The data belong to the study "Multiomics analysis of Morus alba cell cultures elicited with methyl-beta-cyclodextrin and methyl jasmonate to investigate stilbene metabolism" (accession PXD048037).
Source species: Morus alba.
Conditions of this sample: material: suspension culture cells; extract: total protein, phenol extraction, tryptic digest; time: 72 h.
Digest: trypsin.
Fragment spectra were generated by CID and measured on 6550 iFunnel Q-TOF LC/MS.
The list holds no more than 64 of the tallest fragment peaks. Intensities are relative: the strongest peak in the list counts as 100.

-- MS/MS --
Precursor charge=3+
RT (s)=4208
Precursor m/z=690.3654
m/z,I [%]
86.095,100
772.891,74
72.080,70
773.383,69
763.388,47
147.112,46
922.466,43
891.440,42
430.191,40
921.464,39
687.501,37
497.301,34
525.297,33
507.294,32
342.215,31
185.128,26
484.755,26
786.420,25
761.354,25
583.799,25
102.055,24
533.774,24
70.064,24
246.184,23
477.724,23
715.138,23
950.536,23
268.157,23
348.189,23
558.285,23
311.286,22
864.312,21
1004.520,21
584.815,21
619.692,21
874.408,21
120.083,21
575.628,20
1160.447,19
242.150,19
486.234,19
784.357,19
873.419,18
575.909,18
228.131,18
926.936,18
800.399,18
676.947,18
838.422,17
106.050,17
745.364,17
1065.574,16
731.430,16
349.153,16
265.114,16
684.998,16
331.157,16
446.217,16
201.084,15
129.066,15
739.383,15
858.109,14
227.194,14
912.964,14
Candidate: AGVPTVPGSEGLLQSTEEAVK
Conf.: good, 90%
Calculated monoisotopic mass: 2068.0688 Da | Precursor mass error: +2.7 ppm | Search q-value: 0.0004 | Order not fixed by the main ion series: A1-G2, P4-V6, P7-L12, S15-A19
Peak assignments: y1 at 147.112, y2 at 246.184, y7 at 763.388, y8 at 891.440, y8^2 at 446.217, y9 at 1004.520, y15^2 at 772.891, y18^2 at 921.464, b2 at 129.066, b3 at 228.131, b6 at 525.297, b12 at 1065.574, y5-NH3 at 558.285, y7-H2O at 745.364, y8-H2O at 873.419, y8-NH3 at 874.408, y18-NH3^2 at 912.964, b6-H2O at 507.294, int EA at 201.084, int LQ at 242.150, immonium P at 70.064, immonium V at 72.080, immonium L/I at 86.095, immonium E at 102.055